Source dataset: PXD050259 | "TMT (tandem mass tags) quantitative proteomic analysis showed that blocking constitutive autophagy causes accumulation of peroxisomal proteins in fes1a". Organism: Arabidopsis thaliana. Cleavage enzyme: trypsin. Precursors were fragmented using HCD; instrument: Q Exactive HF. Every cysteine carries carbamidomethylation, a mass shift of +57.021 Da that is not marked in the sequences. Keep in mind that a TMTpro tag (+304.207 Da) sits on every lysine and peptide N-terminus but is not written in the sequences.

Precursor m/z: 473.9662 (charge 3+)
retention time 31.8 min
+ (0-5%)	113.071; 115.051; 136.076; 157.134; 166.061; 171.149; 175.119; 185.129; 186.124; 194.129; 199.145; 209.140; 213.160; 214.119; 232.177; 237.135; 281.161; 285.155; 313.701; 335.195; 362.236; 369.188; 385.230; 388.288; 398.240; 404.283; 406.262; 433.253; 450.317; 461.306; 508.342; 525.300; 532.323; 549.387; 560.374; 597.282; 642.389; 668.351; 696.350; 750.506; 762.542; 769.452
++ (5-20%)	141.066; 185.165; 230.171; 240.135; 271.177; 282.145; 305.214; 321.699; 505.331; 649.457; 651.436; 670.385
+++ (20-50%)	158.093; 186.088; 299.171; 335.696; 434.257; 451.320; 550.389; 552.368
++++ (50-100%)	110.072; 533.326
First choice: EVHVVTK [confident, 99%]
Calculated mass: 1418.8742 Da
Mass error: +1.8 ppm
Explained intensity: 58%
Bond coverage: 6 of 6
Source protein: (thale cress) hypothetical protein (AXX17_At3g48390, A0A384LEC5)
Residues: 95-101
Order taken from the database: none
Ions assigned:
451.32 → y(1) +K
552.37 → y(2) +T
651.44 → y(3) +V
750.51 → y(4) +V
434.26 → b(1) +E
533.33 → b(2) +V
670.39 → b(3) +H
335.70 → b(3)²⁺
769.45 → b(4) +V
385.23 → b(4)²⁺
406.26 → a(1)
505.33 → a(2)
642.39 → a(3)
171.15 → int(VV-CO)
199.15 → int(VV)
209.14 → int(VH-CO)
237.14 → int(VH)
110.07 → imm H
305.21 → whole tag